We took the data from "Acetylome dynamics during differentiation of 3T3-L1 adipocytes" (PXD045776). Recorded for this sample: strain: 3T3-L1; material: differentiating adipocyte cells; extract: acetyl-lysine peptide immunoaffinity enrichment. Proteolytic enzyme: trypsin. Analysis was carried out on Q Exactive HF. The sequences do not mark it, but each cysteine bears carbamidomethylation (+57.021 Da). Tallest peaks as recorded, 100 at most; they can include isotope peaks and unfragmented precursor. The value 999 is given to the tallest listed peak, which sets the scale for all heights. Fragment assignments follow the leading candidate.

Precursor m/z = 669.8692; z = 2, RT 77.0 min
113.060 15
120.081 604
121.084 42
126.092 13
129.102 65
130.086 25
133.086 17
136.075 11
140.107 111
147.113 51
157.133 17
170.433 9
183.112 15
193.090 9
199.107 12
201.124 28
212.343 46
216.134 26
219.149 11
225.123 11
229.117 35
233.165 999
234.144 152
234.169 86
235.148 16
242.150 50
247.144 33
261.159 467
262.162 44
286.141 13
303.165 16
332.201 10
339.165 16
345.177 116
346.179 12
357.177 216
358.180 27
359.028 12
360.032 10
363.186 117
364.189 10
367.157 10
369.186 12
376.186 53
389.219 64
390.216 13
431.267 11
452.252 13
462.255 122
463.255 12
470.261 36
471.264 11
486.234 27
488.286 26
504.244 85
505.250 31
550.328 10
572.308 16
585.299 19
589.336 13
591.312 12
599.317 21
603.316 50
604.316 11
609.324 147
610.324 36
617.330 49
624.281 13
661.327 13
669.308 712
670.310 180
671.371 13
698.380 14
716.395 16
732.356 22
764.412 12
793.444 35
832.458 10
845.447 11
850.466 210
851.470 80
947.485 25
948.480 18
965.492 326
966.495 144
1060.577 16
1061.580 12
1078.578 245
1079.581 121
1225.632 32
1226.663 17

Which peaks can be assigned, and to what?
120.081 [imm. F]; 121.084 [imm. F 13C]; 129.102 [y1-H2O]; 130.086 [y1-NH3]; 147.113 [y1]; 201.124 [internal-ID-CO]; 216.134 [y2-H2O]; 219.149 [internal-FV-CO]; 229.117 [internal-ID]; 233.165 [a2]; 234.144 [y2]; 234.169 [a2 13C]; 235.148 [y2 13C]; 242.150 [internal-GK[+56.0262]]; 247.144 [internal-FV]; 261.159 [b2]; 262.162 [b2 13C]; 286.141 [internal-IDG]; 345.177 [y3-H2O]; 346.179 [y3-H2O 13C]; 357.177 [internal-DGK[+56.0262]]; 358.180 [internal-DGK[+56.0262] 13C]; 363.186 [y3]; 364.189 [y3 13C]; 376.186 [internal-FID]; 389.219 [internal-GK[+56.0262]F]; 431.267 [internal-K[+56.0262]FV]; 462.255 [y4]; 463.255 [y4 13C]; 470.261 [internal-IDGK[+56.0262]]; 471.264 [internal-IDGK[+56.0262] 13C]; 488.286 [internal-GK[+56.0262]FV]; 504.244 [internal-DGK[+56.0262]F]; 505.250 [internal-DGK[+56.0262]F 13C]; 591.312 [y5-H2O]; 609.324 [y5]; 610.324 [y5 13C]; 793.444 [y6]; 832.458 [y7-H2O]; 850.466 [y7]; 851.470 [y7 13C]; 947.485 [y8-H2O]; 948.480 [y8-H2O 13C]; 965.492 [y8]; 966.495 [y8 13C]; 1078.578 [y9]; 1079.581 [y9 13C]

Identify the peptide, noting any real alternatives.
{"LFIDGK[+56.0262]FVESK": "probable"}

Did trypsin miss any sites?
Zero.